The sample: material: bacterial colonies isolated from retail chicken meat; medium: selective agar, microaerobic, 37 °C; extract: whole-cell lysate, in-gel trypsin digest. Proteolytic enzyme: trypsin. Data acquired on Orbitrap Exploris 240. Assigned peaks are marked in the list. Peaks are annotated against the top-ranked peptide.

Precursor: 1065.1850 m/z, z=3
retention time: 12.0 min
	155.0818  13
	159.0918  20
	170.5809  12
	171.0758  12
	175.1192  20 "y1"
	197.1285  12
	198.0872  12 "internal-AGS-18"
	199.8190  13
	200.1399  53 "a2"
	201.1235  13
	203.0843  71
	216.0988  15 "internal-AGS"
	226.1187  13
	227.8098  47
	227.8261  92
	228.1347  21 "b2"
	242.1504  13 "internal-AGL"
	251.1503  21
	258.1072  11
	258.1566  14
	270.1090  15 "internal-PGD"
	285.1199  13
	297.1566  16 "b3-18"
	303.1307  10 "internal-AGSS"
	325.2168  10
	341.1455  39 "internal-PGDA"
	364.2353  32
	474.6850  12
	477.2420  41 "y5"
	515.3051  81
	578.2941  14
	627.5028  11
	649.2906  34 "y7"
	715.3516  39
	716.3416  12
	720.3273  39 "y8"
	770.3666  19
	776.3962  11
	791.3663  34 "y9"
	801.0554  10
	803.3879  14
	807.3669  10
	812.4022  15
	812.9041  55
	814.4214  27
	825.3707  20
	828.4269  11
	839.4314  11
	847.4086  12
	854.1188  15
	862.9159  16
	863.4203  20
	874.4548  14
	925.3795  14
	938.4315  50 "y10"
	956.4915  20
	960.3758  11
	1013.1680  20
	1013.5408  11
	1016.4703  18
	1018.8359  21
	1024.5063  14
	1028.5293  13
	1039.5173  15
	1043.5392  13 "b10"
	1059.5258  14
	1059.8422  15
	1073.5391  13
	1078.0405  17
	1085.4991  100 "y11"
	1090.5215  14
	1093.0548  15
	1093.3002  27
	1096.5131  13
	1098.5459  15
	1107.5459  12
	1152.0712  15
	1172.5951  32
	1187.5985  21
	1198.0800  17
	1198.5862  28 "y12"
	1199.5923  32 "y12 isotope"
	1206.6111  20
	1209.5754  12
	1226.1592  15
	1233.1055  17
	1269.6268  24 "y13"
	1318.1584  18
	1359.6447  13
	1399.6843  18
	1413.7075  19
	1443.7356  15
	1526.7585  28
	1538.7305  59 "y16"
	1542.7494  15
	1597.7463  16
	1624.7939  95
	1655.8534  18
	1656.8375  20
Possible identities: {"NISETEKAGLVEAAGANPGDAIFFAAGDAGSSR": "strong, 90%"}
Modifications: none | Elemental formula: C136H213N39O50 | Precursor error: +0.3 ppm | Bond coverage: 12 of 32 | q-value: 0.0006 | Neutral mass: 3192.533 Da | Residues the ladder does not order: N1-I2, S3-L10, V11-N17, P18-D20, G27-D28, A29-S32